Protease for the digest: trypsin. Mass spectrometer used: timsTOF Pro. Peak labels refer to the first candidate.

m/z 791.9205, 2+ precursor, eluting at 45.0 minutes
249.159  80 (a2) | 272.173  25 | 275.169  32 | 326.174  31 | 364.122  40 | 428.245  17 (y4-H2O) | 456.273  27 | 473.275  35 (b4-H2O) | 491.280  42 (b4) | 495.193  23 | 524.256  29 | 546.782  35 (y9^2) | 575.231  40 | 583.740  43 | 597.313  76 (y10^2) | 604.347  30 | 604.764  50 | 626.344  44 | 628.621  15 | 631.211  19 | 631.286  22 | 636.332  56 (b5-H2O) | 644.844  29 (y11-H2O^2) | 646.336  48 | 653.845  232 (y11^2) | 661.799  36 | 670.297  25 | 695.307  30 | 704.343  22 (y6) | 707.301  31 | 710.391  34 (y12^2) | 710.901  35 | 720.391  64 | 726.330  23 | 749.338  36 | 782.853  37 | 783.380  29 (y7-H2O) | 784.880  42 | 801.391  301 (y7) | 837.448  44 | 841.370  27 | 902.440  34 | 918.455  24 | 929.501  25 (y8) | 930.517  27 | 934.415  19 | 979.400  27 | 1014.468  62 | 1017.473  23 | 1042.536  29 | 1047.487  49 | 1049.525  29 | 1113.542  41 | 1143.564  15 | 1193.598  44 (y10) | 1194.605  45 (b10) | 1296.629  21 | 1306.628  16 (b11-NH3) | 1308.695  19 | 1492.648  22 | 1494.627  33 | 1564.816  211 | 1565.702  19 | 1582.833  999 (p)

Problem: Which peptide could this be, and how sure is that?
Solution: YIITYKPEEGELK
Reliability: 0.99
Alternatives: none found

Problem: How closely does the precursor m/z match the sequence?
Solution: The deviation from the calculated m/z of 791.9218 is -1.6 ppm.

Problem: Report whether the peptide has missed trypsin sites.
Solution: No, none.

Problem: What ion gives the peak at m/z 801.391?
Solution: m/z: 801.391 | Ion: y7 | Description: the last 7 residues (PEEGELK), charge 1+